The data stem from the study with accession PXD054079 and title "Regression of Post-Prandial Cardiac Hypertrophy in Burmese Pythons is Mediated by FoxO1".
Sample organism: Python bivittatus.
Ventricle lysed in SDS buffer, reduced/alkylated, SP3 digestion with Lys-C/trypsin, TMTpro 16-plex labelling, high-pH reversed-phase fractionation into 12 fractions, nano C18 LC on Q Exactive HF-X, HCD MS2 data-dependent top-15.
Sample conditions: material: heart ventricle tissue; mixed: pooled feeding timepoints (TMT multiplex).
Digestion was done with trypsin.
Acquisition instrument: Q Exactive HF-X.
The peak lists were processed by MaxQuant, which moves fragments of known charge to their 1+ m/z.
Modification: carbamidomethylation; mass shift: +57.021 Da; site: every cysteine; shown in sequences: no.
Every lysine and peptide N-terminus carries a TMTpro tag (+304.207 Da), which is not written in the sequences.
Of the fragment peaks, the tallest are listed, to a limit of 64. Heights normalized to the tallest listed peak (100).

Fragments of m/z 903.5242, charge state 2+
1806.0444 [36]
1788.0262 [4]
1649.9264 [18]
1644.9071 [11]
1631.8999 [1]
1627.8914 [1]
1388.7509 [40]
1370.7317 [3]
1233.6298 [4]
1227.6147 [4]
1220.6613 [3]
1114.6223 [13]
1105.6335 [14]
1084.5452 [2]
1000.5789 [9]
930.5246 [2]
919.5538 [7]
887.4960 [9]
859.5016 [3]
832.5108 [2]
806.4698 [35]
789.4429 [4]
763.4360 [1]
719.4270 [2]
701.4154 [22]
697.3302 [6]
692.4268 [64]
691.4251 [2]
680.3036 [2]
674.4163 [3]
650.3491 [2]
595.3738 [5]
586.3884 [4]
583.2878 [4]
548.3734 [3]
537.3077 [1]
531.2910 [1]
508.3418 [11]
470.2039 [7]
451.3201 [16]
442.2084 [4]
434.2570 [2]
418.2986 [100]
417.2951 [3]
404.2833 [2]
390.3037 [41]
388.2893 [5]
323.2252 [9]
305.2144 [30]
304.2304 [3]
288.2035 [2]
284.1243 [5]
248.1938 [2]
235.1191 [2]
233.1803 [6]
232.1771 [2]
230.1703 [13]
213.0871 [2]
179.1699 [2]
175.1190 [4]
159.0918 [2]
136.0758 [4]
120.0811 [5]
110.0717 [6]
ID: IPADWINPSGK
Estimated probability: 99%
Could also be: none in contention
Elemental formula: C71[13C]14H134N16[15N]4O22 | Calculated monoisotopic mass: 1805.0333 Da | Mass error: +0.3 ppm | Observed mass: 1805.034 Da
Interpreted peaks:
- y1, 451.3201
- y2, 508.3418
- y3, 595.3738
- y4, 692.4268
- y5, 806.4698
- y6, 919.5538
- y7, 1105.6335
- y8, 1220.6613
- y10, 1388.7509
- b1, 418.2986
- b3, 586.3884
- b4, 701.4154
- b5, 887.4960
- b6, 1000.5789
- b7, 1114.6223
- y4-H2O, 674.4163
- y5-NH3, 789.4429
- y10-H2O, 1370.7317
- a1, 390.3037
- a5, 859.5016
- prec, 1806.0444
- int. PAD, 284.1243
- int. PADW, 470.2039
- int. PADWI, 583.2878
- int. PADWIN, 697.3302
- imm W, 159.0918
- intact tag, 305.2144